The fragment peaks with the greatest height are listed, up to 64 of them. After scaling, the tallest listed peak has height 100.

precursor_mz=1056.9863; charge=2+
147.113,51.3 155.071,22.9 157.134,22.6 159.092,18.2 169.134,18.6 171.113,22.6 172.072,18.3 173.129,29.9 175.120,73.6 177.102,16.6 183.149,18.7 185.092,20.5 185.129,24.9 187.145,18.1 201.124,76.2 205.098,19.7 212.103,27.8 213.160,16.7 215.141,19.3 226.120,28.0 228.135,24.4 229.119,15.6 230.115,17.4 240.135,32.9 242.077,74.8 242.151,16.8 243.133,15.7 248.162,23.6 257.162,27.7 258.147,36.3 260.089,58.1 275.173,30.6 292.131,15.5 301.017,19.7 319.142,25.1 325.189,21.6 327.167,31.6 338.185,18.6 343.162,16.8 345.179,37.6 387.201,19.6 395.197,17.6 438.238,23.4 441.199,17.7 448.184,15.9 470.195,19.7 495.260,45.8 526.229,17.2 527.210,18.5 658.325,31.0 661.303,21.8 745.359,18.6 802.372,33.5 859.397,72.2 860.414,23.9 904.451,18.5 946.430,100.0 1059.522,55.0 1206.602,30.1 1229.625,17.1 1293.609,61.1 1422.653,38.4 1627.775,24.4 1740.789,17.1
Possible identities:
1. GSDINGFESFLSGGSYGYQK	0.99
Molecular formula: C94H133N23O33
Monoisotopic mass: 2111.9436 Da
Matched intensity: 60%
Bonds covered: 15 of 19
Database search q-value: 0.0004
From protein: Putative TonB-dependent receptor (NITMOv2_0554, A0A0K2G7T3)
Assigned peaks:
946.430  y9+
201.124  internal LS
242.077  b3-H2O+
859.397  y8+
1293.609  y12+
260.089  b3+
1059.522  y10+
147.113  y1+
495.260  y4+
1422.653  y13+
258.147  y2-NH3+
802.372  y7+
658.325  y5+
275.173  y2+
1206.602  y11+
173.129  internal LS-CO
257.162  y2-H2O+
319.142  internal NGF
228.135  internal IN
438.238  y3+
205.098  internal GF
470.195  b5-NH3+
745.359  y6+
527.210  b6-NH3+
172.072  internal NG
526.229  b6-H2O+
1740.789  y16+
343.162  internal DIN
177.102  internal GF-CO
448.184  internal NGFE
229.119  internal DI
292.131  internal YQ

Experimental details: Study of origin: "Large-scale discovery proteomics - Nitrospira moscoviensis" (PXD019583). Material from Nitrospira moscoviensis was analysed. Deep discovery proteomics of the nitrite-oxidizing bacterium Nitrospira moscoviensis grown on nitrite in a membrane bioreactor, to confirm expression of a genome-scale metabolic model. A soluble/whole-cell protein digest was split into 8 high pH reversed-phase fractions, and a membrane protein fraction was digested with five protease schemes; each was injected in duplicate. Sample details: strain: M-1; genome: NZ_CP011801.1; material: cells; medium: NOB mineral salts medium with nitrite; setting: membrane bioreactor, steady state; extract: membrane protein fraction (DDM solubilised). Digest: trypsin. Source instrument: Q Exactive.